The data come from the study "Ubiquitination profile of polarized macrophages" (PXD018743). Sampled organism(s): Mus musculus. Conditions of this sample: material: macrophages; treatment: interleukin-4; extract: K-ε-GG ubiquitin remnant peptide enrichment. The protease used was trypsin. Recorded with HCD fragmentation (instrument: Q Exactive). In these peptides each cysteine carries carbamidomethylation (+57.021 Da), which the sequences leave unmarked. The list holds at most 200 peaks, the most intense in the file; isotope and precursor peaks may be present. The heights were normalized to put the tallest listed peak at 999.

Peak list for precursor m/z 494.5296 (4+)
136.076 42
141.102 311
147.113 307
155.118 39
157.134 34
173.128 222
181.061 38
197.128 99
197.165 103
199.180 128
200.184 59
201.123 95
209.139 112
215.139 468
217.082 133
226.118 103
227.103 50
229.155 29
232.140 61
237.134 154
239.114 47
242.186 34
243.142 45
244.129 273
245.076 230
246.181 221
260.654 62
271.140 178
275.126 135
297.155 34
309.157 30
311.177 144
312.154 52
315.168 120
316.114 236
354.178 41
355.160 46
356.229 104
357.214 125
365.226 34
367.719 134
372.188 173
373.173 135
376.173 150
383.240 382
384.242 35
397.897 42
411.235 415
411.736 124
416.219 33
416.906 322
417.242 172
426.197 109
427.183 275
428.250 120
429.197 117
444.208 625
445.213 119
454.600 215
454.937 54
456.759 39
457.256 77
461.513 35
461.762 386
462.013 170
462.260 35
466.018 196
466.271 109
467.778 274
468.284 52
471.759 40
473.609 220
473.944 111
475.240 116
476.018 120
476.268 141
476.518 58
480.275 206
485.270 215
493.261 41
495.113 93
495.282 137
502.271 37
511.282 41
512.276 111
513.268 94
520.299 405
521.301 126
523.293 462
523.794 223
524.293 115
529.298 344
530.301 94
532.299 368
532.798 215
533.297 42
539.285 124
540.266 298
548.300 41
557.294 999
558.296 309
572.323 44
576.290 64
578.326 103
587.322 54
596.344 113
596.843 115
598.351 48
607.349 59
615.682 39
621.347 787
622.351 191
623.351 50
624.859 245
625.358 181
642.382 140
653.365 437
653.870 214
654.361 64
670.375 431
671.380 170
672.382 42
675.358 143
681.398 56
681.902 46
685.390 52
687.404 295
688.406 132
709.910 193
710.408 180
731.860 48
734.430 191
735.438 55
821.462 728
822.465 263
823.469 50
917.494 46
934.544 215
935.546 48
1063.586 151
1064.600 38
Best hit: KDEAILK[+114.0429]EISITHHVK (99%)
Molecular formula: C87H147N25O27
Precursor error: -0.3 ppm
Backbone bonds with an ion: 14 of 15
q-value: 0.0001
Neutral mass: 1974.089 Da
Ions assigned: {"147.113": "y1+", "173.128": "int. IS-CO", "197.128": "int. IT-H2O", "201.123": "int. IS", "209.139": "int. HV-CO", "215.139": "int. IT", "217.082": "int. DE-CO", "226.118": "b2-H2O+", "227.103": "b2-NH3+", "229.155": "y2-NH3+", "237.134": "int. HV", "239.114": "int. TH", "244.129": "b2+", "245.076": "int. DE", "246.181": "y2+", "260.654": "y4++", "275.126": "int. HH", "311.177": "y5++", "316.114": "int. DEA", "354.178": "int. K[+114.0429]E-H2O", "355.160": "b3-H2O+", "356.229": "int. LK[+114.0429]", "367.719": "y6++", "372.188": "int. K[+114.0429]E", "373.173": "b3+", "376.173": "int. THH", "383.240": "y3+", "384.242": "y3+ isotope", "411.235": "y7++", "411.736": "y7++ isotope", "426.197": "b4-H2O+", "427.183": "b4-NH3+", "429.197": "int. DEAI", "444.208": "b4+", "445.213": "b4+ isotope", "456.759": "b7++", "467.778": "y8++", "468.284": "y8++ isotope", "473.609": "y11+++", "473.944": "y11+++ isotope", "475.240": "int. THHV", "485.270": "int. LK[+114.0429]E", "512.276": "b8-H2O++", "520.299": "y4+", "521.301": "y4+ isotope", "523.293": "y9-H2O++", "523.794": "y9-H2O++ isotope", "524.293": "y9-H2O++ 2nd isotope", "529.298": "a5+", "530.301": "a5+ isotope", "532.299": "y9++", "532.798": "y9++ isotope", "533.297": "y9++ 2nd isotope", "539.285": "b5-H2O+", "540.266": "b5-NH3+", "557.294": "b5+", "558.296": "b5+ isotope", "621.347": "y5+", "622.351": "y5+ isotope", "623.351": "y5+ 2nd isotope", "642.382": "a6+", "653.365": "y10++", "653.870": "y10++ isotope", "670.375": "b6+", "671.380": "b6+ isotope", "672.382": "b6+ 2nd isotope", "709.910": "y11++", "710.408": "y11++ isotope", "734.430": "y6+", "735.438": "y6+ isotope", "821.462": "y7+", "822.465": "y7+ isotope", "823.469": "y7+ 2nd isotope", "934.544": "y8+", "935.546": "y8+ isotope", "1063.586": "y9+"}